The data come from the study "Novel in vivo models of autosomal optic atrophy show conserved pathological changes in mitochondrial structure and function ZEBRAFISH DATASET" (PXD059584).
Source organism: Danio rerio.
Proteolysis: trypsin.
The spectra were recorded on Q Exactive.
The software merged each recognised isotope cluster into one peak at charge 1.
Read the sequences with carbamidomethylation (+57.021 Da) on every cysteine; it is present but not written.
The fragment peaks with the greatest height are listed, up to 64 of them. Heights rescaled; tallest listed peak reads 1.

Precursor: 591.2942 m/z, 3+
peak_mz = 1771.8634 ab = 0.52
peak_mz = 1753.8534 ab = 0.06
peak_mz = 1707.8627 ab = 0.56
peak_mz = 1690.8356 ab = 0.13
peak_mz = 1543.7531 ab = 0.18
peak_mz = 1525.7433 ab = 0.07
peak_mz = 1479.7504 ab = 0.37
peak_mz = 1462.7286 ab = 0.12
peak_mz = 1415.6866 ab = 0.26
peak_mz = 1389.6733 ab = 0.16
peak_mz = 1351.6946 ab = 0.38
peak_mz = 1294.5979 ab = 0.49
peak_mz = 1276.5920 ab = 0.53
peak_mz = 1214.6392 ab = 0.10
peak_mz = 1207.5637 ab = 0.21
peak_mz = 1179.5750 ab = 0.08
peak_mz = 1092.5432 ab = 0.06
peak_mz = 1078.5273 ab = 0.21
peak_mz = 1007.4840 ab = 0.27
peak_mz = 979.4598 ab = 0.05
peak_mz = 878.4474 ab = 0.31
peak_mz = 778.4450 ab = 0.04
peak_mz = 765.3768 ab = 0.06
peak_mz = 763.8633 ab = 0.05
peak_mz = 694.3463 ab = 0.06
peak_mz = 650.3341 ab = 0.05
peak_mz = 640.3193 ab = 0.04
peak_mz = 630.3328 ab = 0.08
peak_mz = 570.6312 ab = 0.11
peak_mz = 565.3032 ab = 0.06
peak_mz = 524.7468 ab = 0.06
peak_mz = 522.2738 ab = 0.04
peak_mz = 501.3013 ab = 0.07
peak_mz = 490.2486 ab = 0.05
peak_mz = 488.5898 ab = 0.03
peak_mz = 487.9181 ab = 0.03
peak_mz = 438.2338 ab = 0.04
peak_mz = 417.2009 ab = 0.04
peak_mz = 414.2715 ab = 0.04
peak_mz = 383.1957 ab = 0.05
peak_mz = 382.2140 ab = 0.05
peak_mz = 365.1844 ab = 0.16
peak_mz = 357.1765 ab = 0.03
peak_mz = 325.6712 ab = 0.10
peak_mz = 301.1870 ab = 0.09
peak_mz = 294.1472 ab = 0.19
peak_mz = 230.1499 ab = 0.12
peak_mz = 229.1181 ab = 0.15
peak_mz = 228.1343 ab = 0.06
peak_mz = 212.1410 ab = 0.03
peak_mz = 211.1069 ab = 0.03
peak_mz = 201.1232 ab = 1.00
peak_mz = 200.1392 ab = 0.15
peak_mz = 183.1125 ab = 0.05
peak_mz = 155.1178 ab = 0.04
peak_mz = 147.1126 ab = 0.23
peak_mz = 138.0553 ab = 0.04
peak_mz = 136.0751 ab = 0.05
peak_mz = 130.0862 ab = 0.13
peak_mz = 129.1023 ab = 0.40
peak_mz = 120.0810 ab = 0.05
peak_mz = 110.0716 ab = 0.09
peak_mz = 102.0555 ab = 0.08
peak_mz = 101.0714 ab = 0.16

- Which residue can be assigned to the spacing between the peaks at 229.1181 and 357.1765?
  The spacing comes out at 128.0584. That corresponds to glutamine (Q), residue mass 128.0586.

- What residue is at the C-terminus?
  Residue: lysine (K).

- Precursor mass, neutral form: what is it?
  By the relation M = (m/z − 1.00728) × 3, M is 1770.861 Da.

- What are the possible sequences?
  - DLQHRLDEAESLAM[Oxidation]K, probability 99%

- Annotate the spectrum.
  101.0714 is immonium Q; 102.0555 is immonium E; 110.0716 is immonium H; 129.1023 is y1-H2O+; 130.0862 is y1-NH3+; 147.1126 is y1+; 201.1232 is a2+; 211.1069 is b2-H2O+; 229.1181 is b2+; 230.1499 is y2-CH4SO+; 294.1472 is y2+; 301.1870 is y3-CH4SO+; 325.6712 is b5++; 357.1765 is b3+; 365.1844 is y3+; 382.2140 is b6++; 383.1957 is y7++; 414.2715 is y4-CH4SO+; 501.3013 is y5-CH4SO+; 522.2738 is internal HRLD; 565.3032 is y5+; 650.3341 is b5+; 694.3463 is y6+; 763.8633 is y13-NH3++; 765.3768 is y7+; 878.4474 is b7+; 1007.4840 is b8+; 1078.5273 is b9+; 1179.5750 is a10+; 1207.5637 is b10+; 1214.6392 is y11-CH4SO+; 1276.5920 is b11-H2O+; 1294.5979 is b11+; 1351.6946 is y12-CH4SO+; 1389.6733 is b12-H2O+; 1415.6866 is y12+; 1479.7504 is y13-CH4SO+; 1525.7433 is y13-H2O+; 1543.7531 is y13+; 1771.8634 is precursor+

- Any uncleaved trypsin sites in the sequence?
  1, namely after R5.

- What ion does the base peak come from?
  m/z 201.1232 is due to a2+, that is, the first 2 residues (DL), charge 1+, minus CO.